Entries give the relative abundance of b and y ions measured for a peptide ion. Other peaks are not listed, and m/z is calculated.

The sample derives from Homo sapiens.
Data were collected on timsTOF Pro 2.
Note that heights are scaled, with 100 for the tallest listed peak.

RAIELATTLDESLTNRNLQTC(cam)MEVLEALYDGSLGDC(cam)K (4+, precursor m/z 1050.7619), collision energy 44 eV
* 422.170 Th / 100 <y3>
* 428.748 Th / 59 <b8(2+)>
* 470.272 Th / 25 <b4>
* 479.192 Th / 27 <y4>
* 592.276 Th / 36 <y5>
* 664.295 Th / 46 <y12(2+)>
* 679.308 Th / 15 <y6>
* 707.383 Th / 56 <b13(2+)>
* 736.329 Th / 59 <y7>
* 851.356 Th / 37 <y8>
* 856.489 Th / 27 <b8>
* 892.979 Th / 58 <b16(2+)>
* 1006.542 Th / 55 <b18(2+)>
* 1014.420 Th / 37 <y9>
* 1070.572 Th / 42 <b19(2+)>
* 1121.095 Th / 32 <b20(2+)>
* 1127.504 Th / 17 <y10>
* 1198.541 Th / 18 <y11>
* 1201.111 Th / 35 <b21(2+)>
* 1266.631 Th / 46 <b22(2+)>
* 1327.583 Th / 21 <y12>
* 1331.152 Th / 15 <b23(2+)>
* 1380.686 Th / 32 <b24(2+)>
* 1437.228 Th / 38 <b25(2+)>
* 1440.667 Th / 44 <y13>
* 1501.750 Th / 26 <b26(2+)>
* 1537.268 Th / 35 <b27(2+)>

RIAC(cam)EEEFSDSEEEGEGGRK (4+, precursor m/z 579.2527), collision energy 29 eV
* 270.192 Th / 5 <b2>
* 341.230 Th / 41 <b3>
* 417.257 Th / 58 <y4>
* 431.207 Th / 42 <y8(2+)>
* 495.728 Th / 41 <y9(2+)>
* 501.260 Th / 67 <b4>
* 539.244 Th / 82 <y10(2+)>
* 596.757 Th / 63 <y11(2+)>
* 603.321 Th / 34 <y6>
* 630.303 Th / 94 <b5>
* 640.273 Th / 100 <y12(2+)>
* 713.808 Th / 53 <y13(2+)>
* 732.363 Th / 38 <y7>
* 759.345 Th / 28 <b6>
* 778.329 Th / 63 <y14(2+)>
* 842.850 Th / 24 <y15(2+)>
* 861.406 Th / 24 <y8>
* 888.388 Th / 86 <b7>
* 907.372 Th / 37 <y16(2+)>
* 990.449 Th / 30 <y9>
* 1035.456 Th / 30 <b8>
* 1077.481 Th / 28 <y10>
* 1192.508 Th / 25 <y11>
* 1279.540 Th / 23 <y12>

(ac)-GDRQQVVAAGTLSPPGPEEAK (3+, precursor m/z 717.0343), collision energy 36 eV
* 412.711 Th / 27 <y8(2+)>
* 448.733 Th / 43 <b8(2+)>
* 563.293 Th / 7 <y11(2+)>
* 591.804 Th / 54 <y12(2+)>
* 712.375 Th / 39 <y15(2+)>
* 726.353 Th / 7 <b6>
* 727.362 Th / 7 <y7>
* 837.434 Th / 27 <b17(2+)>
* 896.458 Th / 100 <b8>
* 911.447 Th / 38 <y9>
* 968.018 Th / 22 <y19(2+)>
* 1024.531 Th / 22 <y10>
* 1025.532 Th / 60 <y20(2+)>
* 1125.565 Th / 20 <b11>
* 1125.579 Th / 31 <y11>
* 1182.600 Th / 22 <y12>

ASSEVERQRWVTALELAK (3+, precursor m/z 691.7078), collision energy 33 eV
* 331.234 Th / 47 <y3>
* 375.151 Th / 50 <b4>
* 603.262 Th / 44 <b6>
* 745.445 Th / 50 <y7>
* 750.881 Th / 66 <b13(2+)>
* 759.363 Th / 45 <b7>
* 807.423 Th / 85 <b14(2+)>
* 871.945 Th / 64 <b15(2+)>
* 914.507 Th / 100 <y15(2+)>
* 928.487 Th / 55 <b16(2+)>
* 964.005 Th / 92 <b17(2+)>
* 1030.593 Th / 18 <y9>

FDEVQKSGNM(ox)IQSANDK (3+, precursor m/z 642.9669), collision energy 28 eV
* 263.103 Th / 78 <b2>
* 392.145 Th / 100 <b3>
* 491.214 Th / 44 <b4>
* 662.310 Th / 49 <y6>
* 718.844 Th / 86 <y13(2+)>
* 768.378 Th / 53 <y14(2+)>
* 832.899 Th / 82 <y15(2+)>
* 833.380 Th / 75 <b15(2+)>
* 890.413 Th / 75 <y16(2+)>
* 890.894 Th / 79 <b16(2+)>
* 891.421 Th / 54 <b8>

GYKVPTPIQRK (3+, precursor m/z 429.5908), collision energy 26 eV
* 321.208 Th / 56 <y5(2+)>
* 420.259 Th / 41 <y7(2+)>
* 431.272 Th / 84 <y3>
* 448.255 Th / 55 <b4>
* 469.793 Th / 72 <y8(2+)>
* 492.779 Th / 100 <b9(2+)>
* 544.357 Th / 77 <y4>
* 545.308 Th / 43 <b5>
* 641.409 Th / 26 <y5>
* 646.356 Th / 28 <b6>
* 742.457 Th / 58 <y6>
* 839.510 Th / 75 <y7>

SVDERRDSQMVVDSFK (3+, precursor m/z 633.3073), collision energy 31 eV
* 372.193 Th / 86 <b6(2+)>
* 381.213 Th / 29 <y3>
* 429.707 Th / 100 <b7(2+)>
* 431.177 Th / 55 <b4>
* 595.309 Th / 36 <y5>
* 602.772 Th / 76 <b10(2+)>
* 652.307 Th / 64 <b11(2+)>
* 694.377 Th / 60 <y6>
* 734.372 Th / 48 <y12(2+)>
* 759.354 Th / 74 <b13(2+)>
* 798.894 Th / 48 <y13(2+)>
* 802.870 Th / 31 <b14(2+)>
* 876.404 Th / 7 <b15(2+)>
* 1040.508 Th / 61 <y9>

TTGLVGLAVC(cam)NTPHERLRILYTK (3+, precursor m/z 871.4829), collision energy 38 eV
* 203.103 Th / 80 <b2>
* 373.208 Th / 49 <b4>
* 472.277 Th / 100 <b5>
* 529.298 Th / 58 <b6>
* 642.382 Th / 43 <b7>
* 713.420 Th / 72 <b8>
* 812.488 Th / 74 <b9>
* 950.515 Th / 42 <y15(2+)>
* 986.033 Th / 69 <y16(2+)>
* 988.528 Th / 48 <b18(2+)>
* 1042.575 Th / 55 <y17(2+)>
* 1045.070 Th / 64 <b19(2+)>
* 1071.086 Th / 83 <y18(2+)>
* 1120.620 Th / 73 <y19(2+)>
* 1187.609 Th / 33 <b12>
* 1205.673 Th / 7 <y21(2+)>
* 1256.197 Th / 47 <y22(2+)>

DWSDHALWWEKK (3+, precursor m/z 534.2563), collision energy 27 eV
* 275.208 Th / 58 <y2>
* 356.638 Th / 90 <b6(2+)>
* 480.769 Th / 8 <y7(2+)>
* 549.298 Th / 99 <y8(2+)>
* 590.330 Th / 41 <y4>
* 650.328 Th / 73 <y10(2+)>
* 712.269 Th / 40 <b6>
* 776.409 Th / 100 <y5>
* 889.493 Th / 21 <y6>